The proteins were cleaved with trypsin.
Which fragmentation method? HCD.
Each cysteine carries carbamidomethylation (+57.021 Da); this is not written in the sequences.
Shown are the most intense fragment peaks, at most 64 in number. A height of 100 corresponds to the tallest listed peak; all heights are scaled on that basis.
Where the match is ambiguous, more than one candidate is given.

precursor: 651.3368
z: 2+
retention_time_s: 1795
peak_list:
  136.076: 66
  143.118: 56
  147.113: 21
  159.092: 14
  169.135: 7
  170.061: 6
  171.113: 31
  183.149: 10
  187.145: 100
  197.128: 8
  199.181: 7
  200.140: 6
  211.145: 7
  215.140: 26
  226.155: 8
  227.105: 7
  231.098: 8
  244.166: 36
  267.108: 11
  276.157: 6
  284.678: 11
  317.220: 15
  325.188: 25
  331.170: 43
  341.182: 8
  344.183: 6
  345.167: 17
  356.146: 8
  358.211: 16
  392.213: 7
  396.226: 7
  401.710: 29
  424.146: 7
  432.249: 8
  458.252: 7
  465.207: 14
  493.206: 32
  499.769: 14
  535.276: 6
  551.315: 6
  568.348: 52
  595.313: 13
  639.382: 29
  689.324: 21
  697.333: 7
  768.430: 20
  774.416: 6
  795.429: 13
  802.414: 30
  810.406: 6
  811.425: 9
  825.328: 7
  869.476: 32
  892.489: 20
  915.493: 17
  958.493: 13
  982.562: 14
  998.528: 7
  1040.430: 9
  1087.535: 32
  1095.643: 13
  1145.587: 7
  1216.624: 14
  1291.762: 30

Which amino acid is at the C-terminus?
Lysine, symbol K.

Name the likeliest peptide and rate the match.
TIEYSLYDGIK 0.99

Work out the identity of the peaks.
[(136.076, "imm Y"), (147.113, "y1+"), (187.145, "a2+"), (197.128, "b2-H2O+"), (215.140, "b2+"), (317.220, "y3+"), (344.183, "b3+"), (432.249, "y4+"), (595.313, "y5+"), (795.429, "y7+"), (958.493, "y8+"), (1087.535, "y9+")]
Likely interfering peptide: VAPEEHPVLLTEAPLNPK, charge 3, m/z 652.03; its peaks: b2+ 171.113, y2+ 244.166, y3+ 358.211, y5+ 568.348, y6+ 639.382, y7+ 768.430, y8+ 869.476, y9+ 982.562, y10+ 1095.643, y12+ 1291.762